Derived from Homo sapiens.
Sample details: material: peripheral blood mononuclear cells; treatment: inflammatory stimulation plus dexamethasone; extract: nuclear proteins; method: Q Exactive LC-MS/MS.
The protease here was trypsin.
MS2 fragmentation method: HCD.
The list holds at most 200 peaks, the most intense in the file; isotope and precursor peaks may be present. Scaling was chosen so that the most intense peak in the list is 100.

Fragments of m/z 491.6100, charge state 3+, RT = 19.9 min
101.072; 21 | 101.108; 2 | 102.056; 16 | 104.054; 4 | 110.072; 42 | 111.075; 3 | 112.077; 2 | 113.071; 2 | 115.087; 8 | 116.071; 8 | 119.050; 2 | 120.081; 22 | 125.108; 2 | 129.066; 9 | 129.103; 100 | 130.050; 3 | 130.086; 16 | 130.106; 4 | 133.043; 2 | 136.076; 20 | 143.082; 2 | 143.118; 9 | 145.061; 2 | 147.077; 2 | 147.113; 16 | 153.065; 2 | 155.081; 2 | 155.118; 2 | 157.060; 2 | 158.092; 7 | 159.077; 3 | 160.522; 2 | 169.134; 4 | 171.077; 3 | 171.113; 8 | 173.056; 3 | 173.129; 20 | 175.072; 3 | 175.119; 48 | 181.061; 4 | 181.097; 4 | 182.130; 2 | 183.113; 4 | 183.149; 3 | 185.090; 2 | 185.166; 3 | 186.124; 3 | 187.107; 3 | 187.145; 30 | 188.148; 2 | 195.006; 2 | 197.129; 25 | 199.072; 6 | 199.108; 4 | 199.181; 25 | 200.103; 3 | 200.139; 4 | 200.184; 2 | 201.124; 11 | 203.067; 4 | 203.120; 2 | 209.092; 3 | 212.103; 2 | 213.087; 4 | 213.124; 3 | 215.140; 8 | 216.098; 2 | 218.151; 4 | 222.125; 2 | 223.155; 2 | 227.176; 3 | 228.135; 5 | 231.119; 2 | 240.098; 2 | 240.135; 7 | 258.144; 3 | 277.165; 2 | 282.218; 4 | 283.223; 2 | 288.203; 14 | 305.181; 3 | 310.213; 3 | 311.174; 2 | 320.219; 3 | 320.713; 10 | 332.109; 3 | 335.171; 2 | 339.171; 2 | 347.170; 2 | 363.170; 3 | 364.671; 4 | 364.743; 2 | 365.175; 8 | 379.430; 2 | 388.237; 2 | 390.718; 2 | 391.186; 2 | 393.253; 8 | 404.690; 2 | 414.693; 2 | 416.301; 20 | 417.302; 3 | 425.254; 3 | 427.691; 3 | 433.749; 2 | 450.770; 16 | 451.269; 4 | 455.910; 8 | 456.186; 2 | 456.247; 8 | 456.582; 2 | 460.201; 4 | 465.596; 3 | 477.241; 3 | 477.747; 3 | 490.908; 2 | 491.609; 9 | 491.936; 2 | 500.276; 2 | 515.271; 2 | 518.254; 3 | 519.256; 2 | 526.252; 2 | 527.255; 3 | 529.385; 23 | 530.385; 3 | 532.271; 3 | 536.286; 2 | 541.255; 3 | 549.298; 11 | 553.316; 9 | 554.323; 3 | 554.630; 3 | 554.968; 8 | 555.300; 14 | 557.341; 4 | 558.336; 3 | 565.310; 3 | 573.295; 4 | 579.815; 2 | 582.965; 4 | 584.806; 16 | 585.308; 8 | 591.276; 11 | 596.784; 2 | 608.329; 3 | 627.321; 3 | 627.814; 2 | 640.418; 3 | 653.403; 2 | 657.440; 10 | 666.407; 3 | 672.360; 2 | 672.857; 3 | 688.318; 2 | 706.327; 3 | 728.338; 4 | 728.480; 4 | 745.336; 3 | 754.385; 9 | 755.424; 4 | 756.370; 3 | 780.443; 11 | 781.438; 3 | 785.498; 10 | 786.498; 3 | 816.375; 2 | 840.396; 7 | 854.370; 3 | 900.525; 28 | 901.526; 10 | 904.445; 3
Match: KESDLN[Deamidated]GAQIKLR
Confidence in the match: very likely, 90%
Calculated mass: 1471.7995 Da; Source protein: Lamin-B1 (LMNB1, P20700); Location: 124-136; Taxon: Homo sapiens; Stretches of unproven order: S3-D4
Identified fragments:
| m/z | ion |
|---|---|
| 175.12 | y1 |
| 900.53 | y8 |
| 529.39 | y4 |
| 101.07 | Imm-Q |
| 416.30 | y3 |
| 102.06 | Imm-E |
| 584.81 | b11-NH3++ |
| 450.77 | y8++ |
| 288.20 | y2 |
| 785.50 | y7 |
| 657.44 | y5 |
| 901.53 | y8 isotope |
| 320.71 | y5-NH3++ |
| 491.61 | precursor+++ |
| 585.31 | b11-NH3++ isotope |
| 393.25 | y7++ |
| 240.14 | b2-H2O |
| 158.09 | y1-NH3 |
| 728.48 | y6 |
| 573.30 | b5 |
| 200.14 | y3-NH3++ |
| 460.20 | b4 |
| 451.27 | y8++ isotope |
| 786.50 | y7 isotope |
| 640.42 | y5-NH3 |
| 608.33 | y11++ |
| 332.11 | internal ESD |
| 672.86 | y12++ |
| 258.14 | b2 |
| 530.39 | y4 isotope |
| 745.34 | b7 |
| 417.30 | y3 isotope |
| 816.38 | b8 |
| 688.32 | b6 |
| 364.74 | y6++ |
| 101.11 | a1 |